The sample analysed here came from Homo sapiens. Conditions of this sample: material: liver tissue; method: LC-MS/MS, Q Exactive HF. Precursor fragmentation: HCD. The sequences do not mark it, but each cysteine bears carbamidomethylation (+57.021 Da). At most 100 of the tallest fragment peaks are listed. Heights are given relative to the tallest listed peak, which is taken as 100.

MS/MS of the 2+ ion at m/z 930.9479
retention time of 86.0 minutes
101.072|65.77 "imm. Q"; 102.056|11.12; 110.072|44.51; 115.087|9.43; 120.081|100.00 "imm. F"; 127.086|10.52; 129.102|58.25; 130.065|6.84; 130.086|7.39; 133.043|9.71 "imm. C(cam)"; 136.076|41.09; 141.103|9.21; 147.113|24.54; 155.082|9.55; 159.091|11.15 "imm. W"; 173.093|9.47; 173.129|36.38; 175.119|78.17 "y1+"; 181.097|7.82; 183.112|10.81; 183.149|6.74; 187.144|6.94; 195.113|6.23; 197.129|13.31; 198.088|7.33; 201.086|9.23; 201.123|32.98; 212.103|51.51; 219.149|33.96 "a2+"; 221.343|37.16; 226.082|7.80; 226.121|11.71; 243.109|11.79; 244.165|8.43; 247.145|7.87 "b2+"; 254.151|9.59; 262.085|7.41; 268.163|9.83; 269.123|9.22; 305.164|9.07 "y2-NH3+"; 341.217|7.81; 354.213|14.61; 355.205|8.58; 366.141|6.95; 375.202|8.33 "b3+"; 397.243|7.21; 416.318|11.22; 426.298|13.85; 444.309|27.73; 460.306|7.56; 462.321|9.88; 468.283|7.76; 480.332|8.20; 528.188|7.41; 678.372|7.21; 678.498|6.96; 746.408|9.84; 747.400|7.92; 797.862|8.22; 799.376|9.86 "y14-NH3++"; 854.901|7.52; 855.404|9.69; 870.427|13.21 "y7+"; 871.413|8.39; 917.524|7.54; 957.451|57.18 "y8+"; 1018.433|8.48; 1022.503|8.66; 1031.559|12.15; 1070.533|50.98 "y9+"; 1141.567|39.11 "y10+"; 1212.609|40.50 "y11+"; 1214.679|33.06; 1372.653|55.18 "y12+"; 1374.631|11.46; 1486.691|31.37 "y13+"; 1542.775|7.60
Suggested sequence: FVQNCAALSSGAFWFR (99%)
Monoisotopic mass: 1859.8777 Da
Precursor mass error: +1.9 ppm
Matched intensity: 43%
Bond coverage: 9 of 15
Protein match: Microfibril-associated glycoprotein 4 (MFAP4, P55083)
Taxon: Homo sapiens
Observed mass: 1859.881 Da
Stretches of unproven order: F1-V2, S10-F15